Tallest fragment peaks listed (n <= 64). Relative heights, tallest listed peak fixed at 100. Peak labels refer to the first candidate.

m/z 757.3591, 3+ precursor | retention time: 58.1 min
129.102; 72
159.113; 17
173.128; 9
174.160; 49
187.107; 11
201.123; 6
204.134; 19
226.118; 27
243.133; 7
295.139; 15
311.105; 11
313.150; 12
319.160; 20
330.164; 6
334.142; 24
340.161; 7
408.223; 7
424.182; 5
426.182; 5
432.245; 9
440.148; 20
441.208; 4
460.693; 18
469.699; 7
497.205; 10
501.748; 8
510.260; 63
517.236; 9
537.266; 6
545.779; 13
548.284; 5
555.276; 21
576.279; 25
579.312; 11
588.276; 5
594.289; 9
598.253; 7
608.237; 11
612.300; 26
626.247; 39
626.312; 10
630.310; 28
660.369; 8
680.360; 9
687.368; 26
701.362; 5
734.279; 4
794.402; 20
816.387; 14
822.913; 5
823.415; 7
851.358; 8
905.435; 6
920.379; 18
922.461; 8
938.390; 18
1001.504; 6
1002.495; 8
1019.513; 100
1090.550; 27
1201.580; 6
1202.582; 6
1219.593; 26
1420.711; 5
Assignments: y1-18 = 129.102, a2 = 159.113, internal-SI-28 = 173.128, b2 = 187.107, internal-SI = 201.123, y2 = 204.134, internal-PQ = 226.118, internal-IE = 243.133, internal-PQS-18 = 295.139, internal-M[Oxidation]Y = 311.105, internal-PQS = 313.150, y3 = 319.160, internal-SIE = 330.164, b3 = 334.142, internal-PQN = 340.161, y4 = 432.245, internal-M[Oxidation]YE = 440.148, internal-PQNT = 441.208, b4 = 497.205, y9-17^2 = 501.748, y9^2 = 510.260, y10-17^2 = 537.266, y10^2 = 545.779, internal-PQSIE = 555.276, y5 = 579.312, internal-PQNTF = 588.276, a5 = 598.253, b5-18 = 608.237, b5 = 626.247, internal-PQSIEA = 626.312, y6 = 680.360, internal-PQNTFI = 701.362, y7 = 794.402, y15^2 = 822.913, y15^2 isotope = 823.415, b7 = 851.358, y8-17 = 905.435, b8-18 = 920.379, y8 = 922.461, b8 = 938.390, y9-18 = 1001.504, y9-17 = 1002.495, y9 = 1019.513, y10 = 1090.550, y11-18 = 1201.580, y11-18 isotope = 1202.582, y11 = 1219.593
Potential peptides:
1. SVM[Oxidation]YEPQSIEAPQNTFIDGK (confident, 99%)
Mass error: -0.8 ppm
Matched intensity: 76%
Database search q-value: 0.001
Protein match: Chitin binding protein (Lp19_3099, A0A0G9FH93)
Location: 62-81
Neutral mass: 2269.055 Da
Termini: one end was not made by the enzyme
Residues the ladder does not order: S1-V2, P6-Q7, G19-K20

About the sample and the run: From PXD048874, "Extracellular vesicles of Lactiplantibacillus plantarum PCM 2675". Experimental condition: organism: Lactiplantibacillus plantarum; strain: PCM 2675; material: extracellular vesicles; medium: MRS agar. The proteins were cleaved with trypsin. MS used: Q Exactive HF.